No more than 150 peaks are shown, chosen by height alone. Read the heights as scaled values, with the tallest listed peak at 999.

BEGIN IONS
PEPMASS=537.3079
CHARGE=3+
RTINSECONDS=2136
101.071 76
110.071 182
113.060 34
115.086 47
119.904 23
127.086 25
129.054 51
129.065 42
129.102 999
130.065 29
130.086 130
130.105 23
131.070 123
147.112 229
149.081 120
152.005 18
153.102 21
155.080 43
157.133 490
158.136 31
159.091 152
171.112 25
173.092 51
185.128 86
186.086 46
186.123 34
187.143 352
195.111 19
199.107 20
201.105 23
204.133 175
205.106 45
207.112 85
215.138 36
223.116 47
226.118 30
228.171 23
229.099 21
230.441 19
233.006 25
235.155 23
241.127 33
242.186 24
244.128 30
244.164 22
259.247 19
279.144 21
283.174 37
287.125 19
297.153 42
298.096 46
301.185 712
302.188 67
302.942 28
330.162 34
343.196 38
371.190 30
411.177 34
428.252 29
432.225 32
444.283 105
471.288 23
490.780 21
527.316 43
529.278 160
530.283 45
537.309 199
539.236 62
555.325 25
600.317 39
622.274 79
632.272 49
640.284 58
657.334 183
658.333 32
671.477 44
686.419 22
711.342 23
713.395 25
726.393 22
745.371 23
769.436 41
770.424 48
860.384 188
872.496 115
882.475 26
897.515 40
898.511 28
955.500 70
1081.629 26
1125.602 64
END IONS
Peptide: ALKDVKGQIGAPMPGK
Est. probability: 99%
Molecular formula: C71H124N20O20S | Precursor mass error: -0.2 ppm | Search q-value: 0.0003 | Species: Homo sapiens | Neutral mass: 1608.902 Da | Residues the ladder does not order: A1-L2, K3-D4, G7-Q8
Ion assignments: 101.07 is immonium Q; 129.10 is y1-18; 130.09 is y1-17; 130.11 is y1-18 13C; 147.11 is y1; 157.13 is a2; 158.14 is a2 13C; 185.13 is b2; 186.12 is y2-18; 204.13 is y2; 226.12 is int GAP; 283.17 is y3-18; 301.19 is y3; 302.19 is y3 13C; 343.20 is int KDV; 428.25 is b4; 432.23 is y4; 471.29 is int KDVK; 527.32 is b5; 529.28 is y5; 530.28 is y5 13C; 537.31 is precursor^3; 600.32 is y6; 657.33 is y7; 658.33 is y7 13C; 713.40 is y14^2; 770.42 is y8; 955.50 is y10; 1081.63 is b11

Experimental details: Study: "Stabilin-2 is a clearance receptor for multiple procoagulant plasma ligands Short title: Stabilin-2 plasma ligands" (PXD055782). Sample from Homo sapiens. Recorded for this sample: material: cultured cells incubated with human plasma; treatment: human plasma and biotin (TurboID proximity labeling); extract: streptavidin pull-down of biotinylated proteins. Protease used: trypsin. Instrument used: Q Exactive. Fragmentation used: HCD.